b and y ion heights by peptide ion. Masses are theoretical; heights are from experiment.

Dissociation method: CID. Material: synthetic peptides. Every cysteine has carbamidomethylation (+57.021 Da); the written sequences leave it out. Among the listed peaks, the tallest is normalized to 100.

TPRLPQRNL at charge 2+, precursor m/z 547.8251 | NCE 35
425.2563 75 b7 2+
448.7749 75 y7 2+
468.2929 25 b4
482.2778 100 b8 2+
497.3012 50 y8 2+
530.3045 75 y4
627.3573 100 y5
740.4413 75 y6

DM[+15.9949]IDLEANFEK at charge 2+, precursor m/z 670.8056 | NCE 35
263.0696 42 b2
276.1554 6 y2
376.1537 21 b3
423.2238 18 y3
491.1806 25 b4
537.2667 27 y4
539.7744 10 y9 2+
604.2647 28 b5
608.3038 49 y5
613.2921 5 y10 2+
733.3073 27 b6
737.3464 58 y6
804.3444 19 b7
850.4305 38 y7
918.3873 9 b8
965.4575 100 y8
1065.4557 11 b9
1078.5415 78 y9
1194.4983 11 b10

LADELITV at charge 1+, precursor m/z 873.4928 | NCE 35
300.1554 5 b3
429.1980 8 b4
542.2820 43 b5
655.3661 100 b6
756.4138 42 b7